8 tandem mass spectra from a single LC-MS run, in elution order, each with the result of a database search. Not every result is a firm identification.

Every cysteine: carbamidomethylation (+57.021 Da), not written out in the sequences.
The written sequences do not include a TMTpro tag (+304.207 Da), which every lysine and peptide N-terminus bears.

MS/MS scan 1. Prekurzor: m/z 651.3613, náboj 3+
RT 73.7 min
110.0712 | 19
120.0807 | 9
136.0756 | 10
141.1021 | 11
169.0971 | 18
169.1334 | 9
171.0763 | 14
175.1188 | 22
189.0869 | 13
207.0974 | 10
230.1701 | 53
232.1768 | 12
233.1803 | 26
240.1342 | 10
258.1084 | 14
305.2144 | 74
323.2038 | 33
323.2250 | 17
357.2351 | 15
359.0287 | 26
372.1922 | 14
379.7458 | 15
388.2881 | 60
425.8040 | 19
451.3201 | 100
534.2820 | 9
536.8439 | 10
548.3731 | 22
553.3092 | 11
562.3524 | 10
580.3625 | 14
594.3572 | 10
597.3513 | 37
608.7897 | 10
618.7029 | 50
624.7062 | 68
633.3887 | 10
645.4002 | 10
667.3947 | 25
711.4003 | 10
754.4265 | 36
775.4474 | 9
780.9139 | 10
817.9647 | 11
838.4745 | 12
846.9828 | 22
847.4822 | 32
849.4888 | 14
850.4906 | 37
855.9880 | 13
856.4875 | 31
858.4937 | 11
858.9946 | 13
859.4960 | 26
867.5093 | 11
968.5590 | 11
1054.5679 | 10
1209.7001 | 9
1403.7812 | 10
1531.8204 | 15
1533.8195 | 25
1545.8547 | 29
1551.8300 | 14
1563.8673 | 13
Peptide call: T[+79.9663]RTLQTLSSEK
Posterior probability: 65%
Lower-ranked matches: TRT[+79.9663]LQTLSSEK [35%]
Same sequence; the site is what is uncertain.
What each peak is (best match):
451.3201 → y1+
305.2144 → tag ion
618.7029 → precursor-H3PO4+++
850.4906 → y5-NH3+
754.4265 → y4+
323.2038 → b3-H3PO4++
667.3947 → y3+
379.7458 → b4-H3PO4++
580.3625 → y2+
372.1922 → b3++
968.5590 → y6+
867.5093 → y5+
645.4002 → b3-H3PO4+
562.3524 → y2-H2O+
594.3572 → b8-H3PO4++
1403.7812 → b10-H3PO4+
534.2820 → b6-H2O++
1209.7001 → y8+

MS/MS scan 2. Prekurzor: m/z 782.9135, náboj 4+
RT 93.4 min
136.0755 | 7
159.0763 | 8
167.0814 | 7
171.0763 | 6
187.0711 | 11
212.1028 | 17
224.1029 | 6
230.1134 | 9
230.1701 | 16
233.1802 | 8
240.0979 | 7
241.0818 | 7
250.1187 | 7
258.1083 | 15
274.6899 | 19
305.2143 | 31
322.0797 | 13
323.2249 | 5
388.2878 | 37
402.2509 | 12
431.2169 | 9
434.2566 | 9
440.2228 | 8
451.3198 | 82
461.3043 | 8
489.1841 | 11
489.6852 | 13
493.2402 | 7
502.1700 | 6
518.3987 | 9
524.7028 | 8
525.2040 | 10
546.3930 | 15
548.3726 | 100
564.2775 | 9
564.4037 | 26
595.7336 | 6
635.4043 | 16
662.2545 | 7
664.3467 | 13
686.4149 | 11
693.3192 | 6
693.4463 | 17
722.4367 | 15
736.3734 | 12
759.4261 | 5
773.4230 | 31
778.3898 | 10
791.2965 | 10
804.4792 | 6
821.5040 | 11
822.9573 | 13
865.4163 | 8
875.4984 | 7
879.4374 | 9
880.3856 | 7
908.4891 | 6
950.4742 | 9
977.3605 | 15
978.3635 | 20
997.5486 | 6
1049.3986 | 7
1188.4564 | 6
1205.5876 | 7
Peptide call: ETENTAYKVGNES[+79.9663]PVQELK
Posterior probability: 99%
Precursor error: -0.4 ppm; Cleavages seen: 12 of 18
What each peak is:
451.3198 → y1+
773.4230 → b8++
305.2143 → tag ion
564.4037 → y2+
693.4463 → y3+
546.3930 → y2-H2O+
664.3467 → b3+
822.9573 → b9++
402.2509 → y4-H2O++
821.5040 → y4+
778.3898 → b4+
879.4374 → b5+
434.2566 → b1+
950.4742 → b6+
136.0755 → Imm-Y
804.4792 → y4-NH3+
908.4891 → b11++

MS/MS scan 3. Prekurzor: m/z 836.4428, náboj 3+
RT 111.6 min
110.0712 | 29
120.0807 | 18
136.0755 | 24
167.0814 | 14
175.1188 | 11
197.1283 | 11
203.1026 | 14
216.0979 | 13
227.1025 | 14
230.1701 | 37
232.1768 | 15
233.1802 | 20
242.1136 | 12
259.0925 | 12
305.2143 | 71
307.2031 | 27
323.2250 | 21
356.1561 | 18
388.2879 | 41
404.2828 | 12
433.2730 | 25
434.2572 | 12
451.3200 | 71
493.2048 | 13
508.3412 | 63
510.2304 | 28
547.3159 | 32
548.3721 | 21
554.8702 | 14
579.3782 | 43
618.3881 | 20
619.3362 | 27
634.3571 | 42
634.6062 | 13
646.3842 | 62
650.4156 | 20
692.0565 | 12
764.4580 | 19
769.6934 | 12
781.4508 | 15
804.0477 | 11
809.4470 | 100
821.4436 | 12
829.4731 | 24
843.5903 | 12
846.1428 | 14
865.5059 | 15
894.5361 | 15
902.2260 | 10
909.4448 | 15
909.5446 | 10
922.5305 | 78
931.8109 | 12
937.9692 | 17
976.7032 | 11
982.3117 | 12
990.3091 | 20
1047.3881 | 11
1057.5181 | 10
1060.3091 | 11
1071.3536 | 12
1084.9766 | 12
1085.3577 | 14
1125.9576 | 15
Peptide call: QNVYIPGS[+79.9663]NATLTNAAGK
Posterior probability: 60%
Lower-ranked matches: QNVYIPGSNAT[+79.9663]LTNAAGK [35%]
Same sequence; the site is what is uncertain.
What each peak is (best match):
809.4470 → b4+
922.5305 → b5+
451.3200 → y1+
305.2143 → tag ion
508.3412 → y2+
646.3842 → b3+
579.3782 → y3+
547.3159 → b2+
433.2730 → b1+
136.0755 → Imm-Y
618.3881 → a3+
650.4156 → y4+
764.4580 → y5+
781.4508 → a4+
894.5361 → a5+
865.5059 → y6+

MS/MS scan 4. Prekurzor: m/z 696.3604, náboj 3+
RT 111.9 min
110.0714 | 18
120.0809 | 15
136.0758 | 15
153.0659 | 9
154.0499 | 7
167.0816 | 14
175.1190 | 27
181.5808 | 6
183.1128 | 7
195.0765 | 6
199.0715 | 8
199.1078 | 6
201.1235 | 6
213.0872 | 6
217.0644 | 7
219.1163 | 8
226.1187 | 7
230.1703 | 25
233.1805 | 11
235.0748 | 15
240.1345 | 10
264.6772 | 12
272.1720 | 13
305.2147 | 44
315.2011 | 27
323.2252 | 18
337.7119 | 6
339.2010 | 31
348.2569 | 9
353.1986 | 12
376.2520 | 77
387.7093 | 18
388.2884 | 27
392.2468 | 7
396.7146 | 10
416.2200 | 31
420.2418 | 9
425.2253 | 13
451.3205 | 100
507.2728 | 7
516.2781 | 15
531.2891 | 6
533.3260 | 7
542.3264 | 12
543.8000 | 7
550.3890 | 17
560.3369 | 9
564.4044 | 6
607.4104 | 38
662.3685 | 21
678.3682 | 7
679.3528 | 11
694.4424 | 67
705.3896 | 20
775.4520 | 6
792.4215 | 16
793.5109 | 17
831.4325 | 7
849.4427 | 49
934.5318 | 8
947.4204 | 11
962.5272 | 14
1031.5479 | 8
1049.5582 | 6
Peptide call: APS[+79.9663]YSGLSM[+15.9949]VSGVK
Posterior probability: 55%
Lower-ranked matches: APSYS[+79.9663]GLSM[+15.9949]VSGVK [40%]
Same sequence; the site is what is uncertain.
What each peak is (best match):
451.3205 → y1+
376.2520 → b1+
694.4424 → y4+
849.4427 → b6-H3PO4+
305.2147 → tag ion
607.4104 → y3+
705.3896 → b4-H3PO4+
793.5109 → y5+
550.3890 → y2+
792.4215 → b5-H3PO4+
136.0758 → Imm-Y
235.0748 → int(SM[+15.9949])
962.5272 → b7-H3PO4+
542.3264 → b3-H3PO4+
947.4204 → b6+
348.2569 → a1+
183.1128 → int(LS-H2O)
217.0644 → int(SM[+15.9949]-H2O)
1049.5582 → b8-H3PO4+
201.1235 → int(LS)

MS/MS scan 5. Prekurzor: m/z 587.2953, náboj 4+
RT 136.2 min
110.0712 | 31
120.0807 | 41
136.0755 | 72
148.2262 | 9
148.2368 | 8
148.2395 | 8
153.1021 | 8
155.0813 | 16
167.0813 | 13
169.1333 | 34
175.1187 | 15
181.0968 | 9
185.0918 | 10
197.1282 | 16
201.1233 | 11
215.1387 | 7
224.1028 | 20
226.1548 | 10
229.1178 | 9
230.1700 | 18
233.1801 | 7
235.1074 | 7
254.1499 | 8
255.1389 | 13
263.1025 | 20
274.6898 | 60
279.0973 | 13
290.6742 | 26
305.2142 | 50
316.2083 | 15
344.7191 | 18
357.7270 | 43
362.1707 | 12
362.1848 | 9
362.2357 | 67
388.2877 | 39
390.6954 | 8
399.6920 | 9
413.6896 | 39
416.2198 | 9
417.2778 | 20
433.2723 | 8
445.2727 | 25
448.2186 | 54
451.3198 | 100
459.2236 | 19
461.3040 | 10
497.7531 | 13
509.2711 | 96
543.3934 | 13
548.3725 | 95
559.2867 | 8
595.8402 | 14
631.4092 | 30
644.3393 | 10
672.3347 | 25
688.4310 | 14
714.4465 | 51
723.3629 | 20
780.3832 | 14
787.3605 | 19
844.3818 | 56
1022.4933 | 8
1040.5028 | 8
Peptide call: GM[+15.9949]YDGPVFDLTTT[+79.9663]PK
Posterior probability: 98%
Precursor error: +0.4 ppm; Cleavages seen: 8 of 14
What each peak is:
451.3198 → y1+
509.2711 → b2+
548.3725 → y2+
136.0755 → Imm-Y
362.2357 → b1+
274.6898 → y2++
844.3818 → b5+
305.2142 → tag ion
120.0807 → Imm-F
169.1333 → int(PV-CO)
631.4092 → y3-H3PO4+
445.2727 → b2-CH4SO+
672.3347 → b3+
263.1025 → int(FD)
723.3629 → b4-CH4SO+
459.2236 → int(PVFD)
787.3605 → b4+
155.0813 → int(GP)
197.1282 → int(PV)
316.2083 → y3-H3PO4++
780.3832 → b5-CH4SO+
279.0973 → int(YD)
362.1707 → int(VFD)
201.1233 → int(DL-CO)
644.3393 → a3+
229.1178 → int(DL)
1022.4933 → b7-H2O+
1040.5028 → b7+
254.1499 → int(GPV)
215.1387 → int(LT)
235.1074 → int(FD-CO)

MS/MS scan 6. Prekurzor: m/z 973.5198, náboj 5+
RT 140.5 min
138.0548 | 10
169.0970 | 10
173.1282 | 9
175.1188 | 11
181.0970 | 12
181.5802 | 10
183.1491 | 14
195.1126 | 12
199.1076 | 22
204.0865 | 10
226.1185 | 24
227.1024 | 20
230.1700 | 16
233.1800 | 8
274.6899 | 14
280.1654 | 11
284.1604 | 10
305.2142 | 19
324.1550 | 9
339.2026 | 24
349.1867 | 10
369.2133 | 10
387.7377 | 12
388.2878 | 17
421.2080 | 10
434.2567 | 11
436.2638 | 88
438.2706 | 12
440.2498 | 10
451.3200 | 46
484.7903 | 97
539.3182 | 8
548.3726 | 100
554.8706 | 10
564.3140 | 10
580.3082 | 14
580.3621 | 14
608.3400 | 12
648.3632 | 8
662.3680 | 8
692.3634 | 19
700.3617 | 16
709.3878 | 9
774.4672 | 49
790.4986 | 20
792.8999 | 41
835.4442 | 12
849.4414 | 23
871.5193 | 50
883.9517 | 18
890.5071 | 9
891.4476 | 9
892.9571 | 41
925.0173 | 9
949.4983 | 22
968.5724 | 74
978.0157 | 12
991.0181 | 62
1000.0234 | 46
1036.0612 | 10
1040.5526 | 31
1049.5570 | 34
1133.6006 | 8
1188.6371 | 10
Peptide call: EVEQPRPQDSNLSLTVPAPTVAATPQLVTSSS[+79.9663]PLPPPEPK
Posterior probability: 30%
Lower-ranked matches: EVEQPRPQDSNLSLTVPAPTVAAT[+79.9663]PQLVTSSSPLPPPEPK [25%]; EVEQPRPQDSNLSLTVPAPTVAATPQLVTSS[+79.9663]SPLPPPEPK [10%]; EVEQPRPQDSNLSLTVPAPTVAATPQLVTS[+79.9663]SSPLPPPEPK [10%]; other [25%]
Same sequence; the site is what is uncertain.
What each peak is (best match):
548.3726 → y2+
484.7903 → y6++
436.2638 → y5++
968.5724 → y6+
991.0181 → b15-H2O++
871.5193 → y5+
774.4672 → y4+
1000.0234 → b15++
451.3200 → y1+
892.9571 → b13++
792.8999 → b11++
1049.5570 → b16++
1040.5526 → b16-H2O++
226.1185 → int(QP)
339.2026 → int(PQL)
849.4414 → b12++
199.1076 → int(PT)
949.4983 → b14++
227.1024 → int(PE)
692.3634 → b9++
305.2142 → tag ion
883.9517 → b13-H2O++
274.6899 → y2++
181.0970 → int(PT-H2O)
438.2706 → int(PQLV)
195.1126 → int(PP)
387.7377 → y4++
434.2567 → b1+
440.2498 → int(TPQL)
369.2133 → int(TVPA)
421.2080 → int(PPPE)
169.0970 → int(PA)
324.1550 → int(PPE)
1133.6006 → b18++
539.3182 → int(PQLVT)
662.3680 → b3+

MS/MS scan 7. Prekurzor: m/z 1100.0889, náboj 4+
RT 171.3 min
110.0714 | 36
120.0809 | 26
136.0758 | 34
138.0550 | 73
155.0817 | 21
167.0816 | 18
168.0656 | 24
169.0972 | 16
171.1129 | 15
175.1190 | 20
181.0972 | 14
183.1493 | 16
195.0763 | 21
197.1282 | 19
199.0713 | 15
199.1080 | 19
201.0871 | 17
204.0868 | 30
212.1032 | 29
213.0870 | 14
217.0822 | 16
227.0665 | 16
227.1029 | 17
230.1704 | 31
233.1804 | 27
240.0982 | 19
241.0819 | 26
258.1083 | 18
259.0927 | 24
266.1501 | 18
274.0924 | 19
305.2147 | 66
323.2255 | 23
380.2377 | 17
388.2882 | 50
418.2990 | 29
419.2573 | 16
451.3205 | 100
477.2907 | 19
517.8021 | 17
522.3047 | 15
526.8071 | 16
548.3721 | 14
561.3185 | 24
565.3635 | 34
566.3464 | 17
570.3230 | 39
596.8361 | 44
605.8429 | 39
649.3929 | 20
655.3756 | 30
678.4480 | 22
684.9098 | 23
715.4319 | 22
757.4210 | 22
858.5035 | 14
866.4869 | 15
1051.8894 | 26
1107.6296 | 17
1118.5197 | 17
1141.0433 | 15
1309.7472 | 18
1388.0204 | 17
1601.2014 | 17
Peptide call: ILS[+79.9663]DVTHSAVFGVPASKS[+79.9663]TQLLQAAAAEASLNK
Posterior probability: 20%
Lower-ranked matches: ILS[+79.9663]DVTHSAVFGVPAS[+79.9663]KSTQLLQAAAAEASLNK [20%]; ILSDVT[+79.9663]HSAVFGVPASKS[+79.9663]TQLLQAAAAEASLNK [10%]; ILSDVT[+79.9663]HSAVFGVPAS[+79.9663]KSTQLLQAAAAEASLNK [10%]; other [40%]
Same sequence; the site is what is uncertain.
What each peak is (best match):
451.3205 → y1+
305.2147 → tag ion
570.3230 → b8-H3PO4++
605.8429 → b9-H3PO4++
110.0714 → Imm-H
565.3635 → y2+
655.3756 → b10-H3PO4++
418.2990 → b1+
120.0809 → Imm-F
757.4210 → b12-H3PO4++
678.4480 → y3+
715.4319 → b4-H3PO4+
1309.7472 → b10-H3PO4+
1107.6296 → y8+
526.8071 → b7-H3PO4++

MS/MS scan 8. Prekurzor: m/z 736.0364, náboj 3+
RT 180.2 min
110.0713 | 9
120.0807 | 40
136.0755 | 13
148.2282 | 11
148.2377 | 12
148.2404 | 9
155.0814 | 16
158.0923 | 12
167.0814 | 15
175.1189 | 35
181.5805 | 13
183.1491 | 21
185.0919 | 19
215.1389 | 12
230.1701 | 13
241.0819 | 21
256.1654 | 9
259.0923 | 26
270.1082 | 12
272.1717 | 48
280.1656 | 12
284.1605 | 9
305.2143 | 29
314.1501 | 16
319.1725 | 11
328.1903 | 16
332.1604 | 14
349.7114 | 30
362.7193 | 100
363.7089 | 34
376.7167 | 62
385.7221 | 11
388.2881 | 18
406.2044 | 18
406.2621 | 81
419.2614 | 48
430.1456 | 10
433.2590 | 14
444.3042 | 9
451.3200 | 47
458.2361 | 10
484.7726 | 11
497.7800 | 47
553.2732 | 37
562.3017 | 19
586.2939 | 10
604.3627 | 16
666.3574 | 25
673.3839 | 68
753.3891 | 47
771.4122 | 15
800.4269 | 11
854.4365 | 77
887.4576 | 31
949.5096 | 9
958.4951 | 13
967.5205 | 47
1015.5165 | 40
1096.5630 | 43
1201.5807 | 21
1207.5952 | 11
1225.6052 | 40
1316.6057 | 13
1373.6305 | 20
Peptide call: TPTS[+79.9663]PLEELTSLFSSGR
Posterior probability: 98%
Precursor error: -0.8 ppm; Cleavages seen: 12 of 16
What each peak is:
406.2621 → b1+
854.4365 → y8+
673.3839 → b4-H3PO4+
967.5205 → y9+
753.3891 → y7+
1096.5630 → y10+
1225.6052 → y11+
120.0807 → Imm-F
553.2732 → y5+
175.1189 → y1+
305.2143 → tag ion
666.3574 → y6+
406.2044 → y4+
604.3627 → b3+
158.0923 → y1-NH3+
1207.5952 → y11-H2O+
319.1725 → y3+
949.5096 → y9-H2O+

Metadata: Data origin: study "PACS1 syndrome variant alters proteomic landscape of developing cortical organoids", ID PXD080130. The biological source of the sample is Homo sapiens. The peptides result from digestion with trypsin. Peptides were fragmented with HCD and the spectra were recorded on Orbitrap Fusion Lumos.